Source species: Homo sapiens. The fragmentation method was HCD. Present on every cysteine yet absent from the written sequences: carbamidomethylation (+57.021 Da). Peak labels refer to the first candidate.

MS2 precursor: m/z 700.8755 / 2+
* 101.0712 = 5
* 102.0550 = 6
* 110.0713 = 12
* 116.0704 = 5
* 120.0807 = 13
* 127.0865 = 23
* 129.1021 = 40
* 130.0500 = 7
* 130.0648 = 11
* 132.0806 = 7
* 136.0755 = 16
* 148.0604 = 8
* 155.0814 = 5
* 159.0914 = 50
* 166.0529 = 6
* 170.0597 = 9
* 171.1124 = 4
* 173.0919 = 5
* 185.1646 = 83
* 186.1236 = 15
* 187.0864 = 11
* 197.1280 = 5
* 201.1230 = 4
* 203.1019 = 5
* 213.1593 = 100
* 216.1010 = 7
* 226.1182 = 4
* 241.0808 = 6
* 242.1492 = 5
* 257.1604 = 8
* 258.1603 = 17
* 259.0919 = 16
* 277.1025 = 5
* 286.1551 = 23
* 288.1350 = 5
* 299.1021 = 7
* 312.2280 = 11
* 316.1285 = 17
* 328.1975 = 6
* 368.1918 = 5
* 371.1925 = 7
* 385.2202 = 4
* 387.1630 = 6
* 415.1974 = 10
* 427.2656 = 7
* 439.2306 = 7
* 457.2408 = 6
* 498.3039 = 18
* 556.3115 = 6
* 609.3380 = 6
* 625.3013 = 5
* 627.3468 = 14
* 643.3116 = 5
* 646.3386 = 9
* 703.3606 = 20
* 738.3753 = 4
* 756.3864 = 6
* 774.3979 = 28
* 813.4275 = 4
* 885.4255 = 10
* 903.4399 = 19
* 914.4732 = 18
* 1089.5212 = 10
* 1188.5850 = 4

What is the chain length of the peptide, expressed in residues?
It contains 13 residues.

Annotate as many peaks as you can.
{"148.0604": "y1+ +E", "277.1025": "y2+ +E", "646.3386": "y6+", "703.3606": "y7+ +G", "774.3979": "y8+ +A", "903.4399": "y9+ +E", "1089.5212": "y10+ +W", "1188.5850": "y11+ +V", "213.1593": "b2+ +LV", "312.2280": "b3+ +V", "498.3039": "b4+ +W", "627.3468": "b5+ +E", "130.0500": "y1-H2O+", "259.0919": "y2-H2O+", "756.3864": "y8-H2O+", "885.4255": "y9-H2O+", "609.3380": "b5-H2O+", "185.1646": "a2+", "171.1124": "int GL", "186.1236": "int GK", "242.1492": "int AGL", "257.1604": "int AGK", "258.1603": "int VW-CO", "286.1551": "int VW", "288.1350": "int WE-CO", "316.1285": "int WE", "328.1975": "int AGKA", "371.1925": "int AGLE", "385.2202": "int VVW", "387.1630": "int WEA", "415.1974": "int VWE", "102.0550": "immonium E", "159.0914": "immonium W"}

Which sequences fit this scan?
{"LVVWEAGKAGLEE": 0.99}

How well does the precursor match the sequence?
The expected m/z is 700.8746, making the error +1.2 ppm.

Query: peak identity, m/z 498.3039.
At m/z 498.3039: b4+, corresponding to the first 4 residues (LVVW), charge 1+.

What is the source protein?
Interleukin-3 receptor subunit alpha (IL3RA, P26951), residues 354 to 366.

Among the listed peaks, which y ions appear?
y1, y2, y6, y7, y8, y9, y10 and y11.